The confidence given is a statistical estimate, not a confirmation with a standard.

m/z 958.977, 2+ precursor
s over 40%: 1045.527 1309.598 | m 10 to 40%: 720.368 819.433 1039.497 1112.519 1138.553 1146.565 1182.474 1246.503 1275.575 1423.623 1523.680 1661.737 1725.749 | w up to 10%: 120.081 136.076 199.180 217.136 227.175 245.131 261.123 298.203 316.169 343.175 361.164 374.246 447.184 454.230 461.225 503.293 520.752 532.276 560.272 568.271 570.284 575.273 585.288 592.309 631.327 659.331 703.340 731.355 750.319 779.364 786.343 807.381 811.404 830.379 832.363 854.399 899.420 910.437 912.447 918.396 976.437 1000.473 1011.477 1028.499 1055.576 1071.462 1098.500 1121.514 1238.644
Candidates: {"LLFSM[+15.9949]YTPEVQNW[+31.9898]LK": 0.50}
Labelled peaks:
592.309  y4
720.368  y5 +Q
819.433  y6 +V
1045.527  y8 +PE
1146.565  y9 +T
227.175  b2 +LL
374.246  b3 +F
1098.500  b9
575.273  y4-17
703.340  y5-17
1028.499  y8-17
854.399  b7-18
199.180  a2
454.230  internal PEVQ
568.271  internal PEVQN
786.343  internal PEVQNW[+31.9898]
120.081  imm(F)
136.076  imm(Y)

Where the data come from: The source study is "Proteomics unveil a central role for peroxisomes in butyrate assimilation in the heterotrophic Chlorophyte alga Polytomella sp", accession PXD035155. Sample: Polytomella sp. SAG 198.80. Recorded for this sample: strain: SAG 198.80; material: cells; medium: HBP medium with butyrate (1 gC/L); time: exponential growth phase. Cleavage enzyme: trypsin. Acquisition was done on Q Exactive HF.